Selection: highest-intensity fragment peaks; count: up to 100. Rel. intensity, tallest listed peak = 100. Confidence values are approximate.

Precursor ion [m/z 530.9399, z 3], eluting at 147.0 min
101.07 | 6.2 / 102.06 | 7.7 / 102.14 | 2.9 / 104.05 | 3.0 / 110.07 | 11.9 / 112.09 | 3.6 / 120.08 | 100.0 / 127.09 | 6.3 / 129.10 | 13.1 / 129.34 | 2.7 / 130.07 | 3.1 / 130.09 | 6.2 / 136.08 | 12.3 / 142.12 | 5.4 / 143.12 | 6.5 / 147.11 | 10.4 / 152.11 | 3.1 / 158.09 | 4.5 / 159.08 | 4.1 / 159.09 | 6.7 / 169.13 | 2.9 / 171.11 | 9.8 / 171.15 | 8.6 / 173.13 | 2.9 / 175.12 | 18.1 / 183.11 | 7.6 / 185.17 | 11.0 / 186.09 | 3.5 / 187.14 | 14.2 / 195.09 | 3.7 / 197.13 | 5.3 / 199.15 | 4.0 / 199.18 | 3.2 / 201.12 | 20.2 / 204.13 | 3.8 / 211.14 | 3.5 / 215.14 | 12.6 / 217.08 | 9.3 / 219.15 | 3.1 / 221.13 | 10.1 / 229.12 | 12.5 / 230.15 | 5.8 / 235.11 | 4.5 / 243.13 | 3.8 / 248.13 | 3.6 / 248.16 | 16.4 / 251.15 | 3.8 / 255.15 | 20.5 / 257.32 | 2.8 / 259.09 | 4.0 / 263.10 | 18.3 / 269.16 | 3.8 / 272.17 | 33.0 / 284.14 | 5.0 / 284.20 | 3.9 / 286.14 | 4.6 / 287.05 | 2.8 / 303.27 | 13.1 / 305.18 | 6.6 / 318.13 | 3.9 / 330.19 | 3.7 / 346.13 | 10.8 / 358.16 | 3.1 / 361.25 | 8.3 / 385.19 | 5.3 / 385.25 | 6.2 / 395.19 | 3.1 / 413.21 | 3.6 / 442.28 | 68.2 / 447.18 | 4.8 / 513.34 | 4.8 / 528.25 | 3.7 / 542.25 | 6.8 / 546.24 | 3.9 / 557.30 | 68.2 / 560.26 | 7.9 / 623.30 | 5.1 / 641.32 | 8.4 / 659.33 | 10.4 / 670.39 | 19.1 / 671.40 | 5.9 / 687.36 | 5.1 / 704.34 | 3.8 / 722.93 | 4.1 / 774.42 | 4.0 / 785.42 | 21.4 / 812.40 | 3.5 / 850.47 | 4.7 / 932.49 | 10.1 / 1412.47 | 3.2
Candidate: LTSEEVFDLDGIPR
Conf.: 99%
Lower-ranked matches: none
Theoretical neutral mass: 1589.7937 Da | Precursor error: +2.6 ppm | Intensity explained: 65% | Bond coverage: 10 of 13 | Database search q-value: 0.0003 | Protein: Serine/threonine-protein phosphatase 2B catalytic subunit beta isoform (PPP3CB, P16298) | Species: Homo sapiens | Order not fixed by the main ion series: L1-T2, S3-E5
Identified fragments: Imm-E = 102.06; Imm-R-NH3 = 112.09; Imm-F = 120.08; int GI-CO = 143.12; y1-NH3 = 158.09; int GI = 171.11; y1 = 175.12; a2 = 187.14; b2-H2O = 197.13; int EV-CO = 201.12; int IP = 211.14; b2 = 215.14; int SE = 217.08; int EV = 229.12; int FD-CO = 235.11; y2-NH3 = 255.15; int EE = 259.09; int FD = 263.10; y2 = 272.17; int LDG = 286.14; int TSE = 318.13; int SEE = 346.13; int EEV = 358.16; y3 = 385.25; b4-H2O = 413.21; y4 = 442.28; int TSEE = 447.18; b5-H2O = 542.25; y5 = 557.30; b5 = 560.26; b6-H2O = 641.32; b6 = 659.33; y6 = 670.39; y7 = 785.42; y8 = 932.49

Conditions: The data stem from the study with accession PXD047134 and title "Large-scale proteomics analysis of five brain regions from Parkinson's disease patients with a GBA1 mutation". Sample origin: Homo sapiens. Sample conditions: material: brain tissue; clinical group: control. Proteins were subjected to digestion with trypsin. Spectra from Q Exactive HF, fragmentation method HCD.